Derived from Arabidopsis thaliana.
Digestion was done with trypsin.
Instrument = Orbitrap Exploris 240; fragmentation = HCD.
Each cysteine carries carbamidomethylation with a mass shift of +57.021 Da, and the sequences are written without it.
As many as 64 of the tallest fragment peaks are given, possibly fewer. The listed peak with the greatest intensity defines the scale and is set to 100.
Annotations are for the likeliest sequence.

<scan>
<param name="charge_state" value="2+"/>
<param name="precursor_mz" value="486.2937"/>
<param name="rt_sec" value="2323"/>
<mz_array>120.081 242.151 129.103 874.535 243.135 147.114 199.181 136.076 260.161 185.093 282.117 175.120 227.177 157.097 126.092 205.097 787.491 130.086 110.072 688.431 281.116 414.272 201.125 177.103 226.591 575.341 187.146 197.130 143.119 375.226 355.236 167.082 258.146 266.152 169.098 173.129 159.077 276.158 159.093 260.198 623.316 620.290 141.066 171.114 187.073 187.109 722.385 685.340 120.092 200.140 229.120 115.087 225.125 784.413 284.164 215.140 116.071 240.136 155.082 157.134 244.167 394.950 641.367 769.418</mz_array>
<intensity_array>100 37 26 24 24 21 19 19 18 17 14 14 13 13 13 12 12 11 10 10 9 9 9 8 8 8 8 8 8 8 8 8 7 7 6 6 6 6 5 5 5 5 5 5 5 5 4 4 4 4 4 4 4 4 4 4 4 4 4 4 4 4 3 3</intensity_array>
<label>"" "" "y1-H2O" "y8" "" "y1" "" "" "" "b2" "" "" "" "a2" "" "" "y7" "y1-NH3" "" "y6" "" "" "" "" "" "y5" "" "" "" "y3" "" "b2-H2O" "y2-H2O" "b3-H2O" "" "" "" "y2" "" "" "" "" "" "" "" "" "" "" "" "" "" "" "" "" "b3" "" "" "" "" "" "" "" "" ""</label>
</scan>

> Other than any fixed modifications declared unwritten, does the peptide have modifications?
Negative.

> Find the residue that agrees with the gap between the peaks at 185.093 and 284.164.
A difference of 99.071 is observed; it matches valine (V), residue mass 99.068.

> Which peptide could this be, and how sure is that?
PSVLSIVEK (very high, 99%)

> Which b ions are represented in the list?
b2 and b3.

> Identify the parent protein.
Peroxisomal fatty acid beta-oxidation multifunctional protein AIM1 (AIM1, Q9ZPI6), residues 595 to 603; the same sequence is also encoded elsewhere (other genes: 1).

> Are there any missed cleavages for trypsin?
There are none.

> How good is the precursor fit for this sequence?
The m/z calculates to 486.2922, so the error is +3.0 ppm.